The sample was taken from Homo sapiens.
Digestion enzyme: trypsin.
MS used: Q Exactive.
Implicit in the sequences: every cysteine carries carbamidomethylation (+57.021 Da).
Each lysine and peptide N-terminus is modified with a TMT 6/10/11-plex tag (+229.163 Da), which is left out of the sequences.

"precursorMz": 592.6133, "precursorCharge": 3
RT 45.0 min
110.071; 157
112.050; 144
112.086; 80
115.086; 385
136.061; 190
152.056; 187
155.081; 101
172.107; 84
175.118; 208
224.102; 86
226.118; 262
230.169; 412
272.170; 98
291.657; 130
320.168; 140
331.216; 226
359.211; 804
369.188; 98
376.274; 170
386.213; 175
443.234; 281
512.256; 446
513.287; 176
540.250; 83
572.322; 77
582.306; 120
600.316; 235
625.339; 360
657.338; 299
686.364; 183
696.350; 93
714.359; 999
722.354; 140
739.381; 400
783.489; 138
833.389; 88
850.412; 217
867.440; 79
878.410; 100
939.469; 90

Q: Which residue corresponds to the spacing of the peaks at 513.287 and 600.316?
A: That is a gap of 87.029, so it matches serine (S) (residue mass 87.032).

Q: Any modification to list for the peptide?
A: Yes; phosphorylation on S11.

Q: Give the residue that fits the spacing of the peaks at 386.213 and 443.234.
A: The gap comes to 57.021. The residue that fits is glycine (G), residue mass 57.021.

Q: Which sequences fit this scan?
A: EPGSGGPQNLS[Phospho]GPGGR
Confidence: 99%

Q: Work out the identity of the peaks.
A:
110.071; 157 unassigned
112.050; 144 unassigned
112.086; 80 R-NH3 immonium
115.086; 385 unassigned
136.061; 190 unassigned
152.056; 187 unassigned
155.081; 101 internal PG
172.107; 84 unassigned
175.118; 208 y1
224.102; 86 unassigned
226.118; 262 internal PQ
230.169; 412 whole tag
272.170; 98 unassigned
291.657; 130 unassigned
320.168; 140 unassigned
331.216; 226 a1
359.211; 804 b1
369.188; 98 y4-NH3
376.274; 170 unassigned
386.213; 175 y4
443.234; 281 y5
512.256; 446 y6-H3PO4
513.287; 176 b3
540.250; 83 unassigned
572.322; 77 a4
582.306; 120 b4-H2O
600.316; 235 b4
625.339; 360 y7-H3PO4
657.338; 299 b5
686.364; 183 a6
696.350; 93 b6-H2O
714.359; 999 b6
722.354; 140 unassigned
739.381; 400 y8-H3PO4
783.489; 138 unassigned
833.389; 88 unassigned
850.412; 217 unassigned
867.440; 79 y9-H3PO4
878.410; 100 unassigned
939.469; 90 b8

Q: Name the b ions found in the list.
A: b1, b3, b4, b5, b6 and b8.

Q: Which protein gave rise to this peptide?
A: Nonsense-mediated mRNA decay factor SMG9 (SMG9, Q9H0W8), residues 22 to 37.

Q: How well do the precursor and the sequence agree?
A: Using the theoretical m/z of 592.6140, one obtains an error of -1.2 ppm.

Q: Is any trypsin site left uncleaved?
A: Missed sites: 0.